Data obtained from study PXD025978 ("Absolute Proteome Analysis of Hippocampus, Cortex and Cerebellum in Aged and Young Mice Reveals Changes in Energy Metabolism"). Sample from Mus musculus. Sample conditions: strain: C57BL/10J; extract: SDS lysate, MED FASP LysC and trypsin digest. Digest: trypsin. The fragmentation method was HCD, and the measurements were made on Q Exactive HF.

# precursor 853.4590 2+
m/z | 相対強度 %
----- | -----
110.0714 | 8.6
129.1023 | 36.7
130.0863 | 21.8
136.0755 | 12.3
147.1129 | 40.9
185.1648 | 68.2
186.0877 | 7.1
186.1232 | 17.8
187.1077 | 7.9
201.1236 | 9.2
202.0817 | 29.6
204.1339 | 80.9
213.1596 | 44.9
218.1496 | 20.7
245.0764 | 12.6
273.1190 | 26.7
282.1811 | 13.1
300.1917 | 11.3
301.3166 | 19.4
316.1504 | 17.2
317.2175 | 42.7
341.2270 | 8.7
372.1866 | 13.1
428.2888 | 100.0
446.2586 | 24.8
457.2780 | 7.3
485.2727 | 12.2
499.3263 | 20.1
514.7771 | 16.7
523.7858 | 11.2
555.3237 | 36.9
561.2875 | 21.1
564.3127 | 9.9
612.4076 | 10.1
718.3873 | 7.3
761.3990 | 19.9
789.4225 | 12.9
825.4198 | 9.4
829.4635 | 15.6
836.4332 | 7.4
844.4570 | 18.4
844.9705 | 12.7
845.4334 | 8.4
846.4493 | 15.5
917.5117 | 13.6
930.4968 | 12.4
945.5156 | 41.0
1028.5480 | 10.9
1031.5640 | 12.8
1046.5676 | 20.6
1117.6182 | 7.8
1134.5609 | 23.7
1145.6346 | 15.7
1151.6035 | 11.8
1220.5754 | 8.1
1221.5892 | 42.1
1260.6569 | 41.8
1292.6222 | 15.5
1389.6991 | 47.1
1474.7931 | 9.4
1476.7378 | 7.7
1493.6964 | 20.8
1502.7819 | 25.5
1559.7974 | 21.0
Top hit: ALRVDYAGVTVDELGK (99%)
Modified residues: none; Calculated monoisotopic mass: 1704.9046 Da; Bond coverage: 12 of 15; From protein: Phosphatidylethanolamine-binding protein 1 (Pebp1, P70296); Location: 24-39; Organism: Mus musculus
Matched peaks: y1 at 147.1129, y2 at 204.1339, y3 at 317.2175, y4 at 446.2586, y5 at 561.2875, y7 at 761.3990, y11 at 1151.6035, b3 at 341.2270, b5 at 555.3237, b6 at 718.3873, b7 at 789.4225, b8 at 846.4493, b9 at 945.5156, b10 at 1046.5676, b10^2 at 523.7858, b11 at 1145.6346, b12 at 1260.6569, b13 at 1389.6991, b14 at 1502.7819, b15 at 1559.7974, y1-H2O at 129.1023, y1-NH3 at 130.0863, y2-H2O at 186.1232, y2-NH3 at 187.1077, y3-NH3 at 300.1917, y11-NH3 at 1134.5609, b10-H2O at 1028.5480, b10-H2O^2 at 514.7771, b11-H2O^2 at 564.3127, a14 at 1474.7931, precursor-H2O^2 at 844.4570, VT internal at 201.1236, DE internal at 245.0764, TVD internal at 316.1504, Y immonium at 136.0755